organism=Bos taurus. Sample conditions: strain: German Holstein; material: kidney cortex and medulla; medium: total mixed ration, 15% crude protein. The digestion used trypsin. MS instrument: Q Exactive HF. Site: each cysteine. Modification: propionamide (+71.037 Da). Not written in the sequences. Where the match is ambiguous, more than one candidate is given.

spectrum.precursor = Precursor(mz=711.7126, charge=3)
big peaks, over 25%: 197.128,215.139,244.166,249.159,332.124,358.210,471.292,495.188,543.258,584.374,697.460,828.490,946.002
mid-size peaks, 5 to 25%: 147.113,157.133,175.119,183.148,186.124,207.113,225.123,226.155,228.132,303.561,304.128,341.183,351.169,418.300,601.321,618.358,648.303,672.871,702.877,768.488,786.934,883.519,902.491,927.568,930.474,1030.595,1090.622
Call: EIGNFEVGKEFDALLINPK, 0.99
Formula: C98H153N23O30; Theoretical neutral mass: 2132.1154 Da; Error: +0.3 ppm; Intensity explained: 55%; Backbone bonds with an ion: 12 of 18; Organism: Bos taurus; Neutral mass: 2132.116 Da; Residues the ladder does not order: E1-I2, G3-F5, E6-V7, G8-E10
Ion assignments: {"y1": 147.113, "int(GK)": 186.124, "a2": 215.139, "b2-H2O": 225.123, "y2-H2O": 226.155, "int(IN)": 228.132, "y2": 244.166, "y3-NH3": 341.183, "y3": 358.210, "y4": 471.292, "b5-H2O": 543.258, "y5": 584.374, "y12^2+": 672.871, "y6": 697.460, "y7": 768.488, "y14^2+": 786.934, "y8": 883.519, "y17^2+": 946.002, "y9": 1030.595}